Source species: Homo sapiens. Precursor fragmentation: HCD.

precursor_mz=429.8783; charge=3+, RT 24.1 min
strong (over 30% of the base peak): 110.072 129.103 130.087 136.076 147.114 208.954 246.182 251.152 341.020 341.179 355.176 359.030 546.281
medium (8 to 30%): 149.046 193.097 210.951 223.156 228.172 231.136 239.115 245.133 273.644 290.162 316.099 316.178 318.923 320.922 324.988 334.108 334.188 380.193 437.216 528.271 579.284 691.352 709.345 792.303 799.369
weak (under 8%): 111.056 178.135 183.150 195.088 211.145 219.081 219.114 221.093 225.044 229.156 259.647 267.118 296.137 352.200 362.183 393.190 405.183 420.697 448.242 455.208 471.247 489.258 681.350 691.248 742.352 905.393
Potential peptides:
  HLTHGYMSDVK: 99%
Formula: C56H86N16O17S | Monoisotopic mass: 1286.6078 Da | Share of listed intensity explained: 61% | Protein match: Serine hydroxymethyltransferase, mitochondrial (SHMT2, P34897) | Measured neutral mass: 1286.613 Da | Order taken from the database: H1-L2, S8-D9
Annotation: 110.072: imm(H), 129.103: y1-H2O, 130.087: y1-NH3, 136.076: imm(Y), 147.114: y1, 193.097: internal-GY-CO, 195.088: internal-HG, 219.081: internal-MS, 221.093: internal-GY, 223.156: a2, 228.172: y2-H2O, 229.156: y2-NH3, 239.115: internal-TH, 245.133: b4(2+), 246.182: y2, 251.152: b2, 273.644: b5(2+), 296.137: internal-THG, 316.099: internal-MSD-H2O, 334.108: internal-MSD, 334.188: b3-H2O, 352.200: b3, 355.176: b6(2+), 420.697: b7(2+), 448.242: y4, 455.208: b8-H2O(2+), 471.247: b4-H2O, 489.258: b4, 528.271: b5-H2O, 546.281: b5, 579.284: y5, 681.350: a6, 709.345: b6, 742.352: y6, 799.369: y7